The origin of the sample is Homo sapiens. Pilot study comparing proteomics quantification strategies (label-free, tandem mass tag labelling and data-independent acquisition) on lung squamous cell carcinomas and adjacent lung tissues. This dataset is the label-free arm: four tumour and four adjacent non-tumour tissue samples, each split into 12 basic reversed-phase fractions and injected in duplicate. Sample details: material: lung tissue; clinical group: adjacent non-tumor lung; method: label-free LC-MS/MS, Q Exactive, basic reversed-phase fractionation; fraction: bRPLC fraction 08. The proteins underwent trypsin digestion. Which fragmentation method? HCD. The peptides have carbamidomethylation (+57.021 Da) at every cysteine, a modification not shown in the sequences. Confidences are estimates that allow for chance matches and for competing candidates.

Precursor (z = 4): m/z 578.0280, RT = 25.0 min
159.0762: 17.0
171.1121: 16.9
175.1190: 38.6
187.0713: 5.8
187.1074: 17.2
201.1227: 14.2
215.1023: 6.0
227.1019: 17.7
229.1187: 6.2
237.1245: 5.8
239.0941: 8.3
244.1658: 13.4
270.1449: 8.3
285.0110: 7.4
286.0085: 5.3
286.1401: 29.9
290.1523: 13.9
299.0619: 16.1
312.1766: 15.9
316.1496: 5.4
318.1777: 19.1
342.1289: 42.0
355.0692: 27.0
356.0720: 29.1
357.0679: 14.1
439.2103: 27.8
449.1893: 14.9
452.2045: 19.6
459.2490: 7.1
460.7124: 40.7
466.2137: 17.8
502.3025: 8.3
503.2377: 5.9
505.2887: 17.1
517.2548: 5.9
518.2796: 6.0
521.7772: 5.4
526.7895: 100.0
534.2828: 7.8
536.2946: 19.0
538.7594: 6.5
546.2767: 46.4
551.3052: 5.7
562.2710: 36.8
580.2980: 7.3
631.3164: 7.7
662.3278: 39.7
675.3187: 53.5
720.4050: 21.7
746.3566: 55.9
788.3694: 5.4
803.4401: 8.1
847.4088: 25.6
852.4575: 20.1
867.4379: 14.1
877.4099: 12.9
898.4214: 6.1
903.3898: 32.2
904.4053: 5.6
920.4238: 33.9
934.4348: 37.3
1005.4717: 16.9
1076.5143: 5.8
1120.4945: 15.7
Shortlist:
* [Carbamyl]-HRELPEDVGLDASTAESFHR, 0.99
Chemical formula: C97H149N31O35; Error: -0.1 ppm; Matched intensity: 59%; Source protein: Spectrin beta chain, erythrocytic (SPTB, P11277); Neutral mass: 2308.083 Da; Order taken from the database: H1-E3, P5-D7, V8-G9
Peaks accounted for:
int(AS) 159.0762
int(GL) 171.1121
y1 175.1190
int(DA) 187.0713
int(DV-CO) 187.1074
int(LD-CO) 201.1227
int(DV) 215.1023
int(PE) 227.1019
int(LD) 229.1187
int(GLD) 286.1401
b4++ 290.1523
y2 312.1766
int(PED) 342.1289
b3-NH3 449.1893
b7-NH3++ 452.2045
y3 459.2490
b7++ 460.7124
b3 466.2137
y9++ 503.2377
b9++ 538.7594
y4 546.2767
b4-NH3 562.2710
y5 675.3187
y6 746.3566
b6-NH3 788.3694
y7 847.4088
b7-NH3 903.3898
b7 920.4238
y8 934.4348
y9 1005.4717
b9 1076.5143
y10 1120.4945